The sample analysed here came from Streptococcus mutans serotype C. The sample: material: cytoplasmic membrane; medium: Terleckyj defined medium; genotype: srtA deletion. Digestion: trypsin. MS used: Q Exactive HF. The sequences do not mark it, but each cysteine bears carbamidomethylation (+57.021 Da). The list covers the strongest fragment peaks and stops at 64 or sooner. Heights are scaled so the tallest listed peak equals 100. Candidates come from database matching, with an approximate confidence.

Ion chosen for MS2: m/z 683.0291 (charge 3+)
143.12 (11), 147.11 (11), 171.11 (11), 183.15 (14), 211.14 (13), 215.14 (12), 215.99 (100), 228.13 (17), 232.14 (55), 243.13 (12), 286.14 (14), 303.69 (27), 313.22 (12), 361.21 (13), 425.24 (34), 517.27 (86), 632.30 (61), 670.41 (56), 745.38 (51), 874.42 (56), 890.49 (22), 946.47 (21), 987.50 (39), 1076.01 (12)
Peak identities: 232.14 [y2 +GR], 517.27 [y5 +GLD], 632.30 [y6 +D], 745.38 [y7 +L], 874.42 [y8 +E], 987.50 [y9 +I], 171.11 [b2 +LG], 228.13 [b3 +G], 946.47 [b10], 143.12 [a2], 215.14 [int. IE-CO], 243.13 [int. IE], 286.14 [int. LDG]
Leading candidate: LGGIVAGCAFLIELDGLDGR as its M+1 isotope, 90%
Formula: C90H148N24O28S | Monoisotopic mass: 2045.0616 Da | Bond coverage: 9 of 19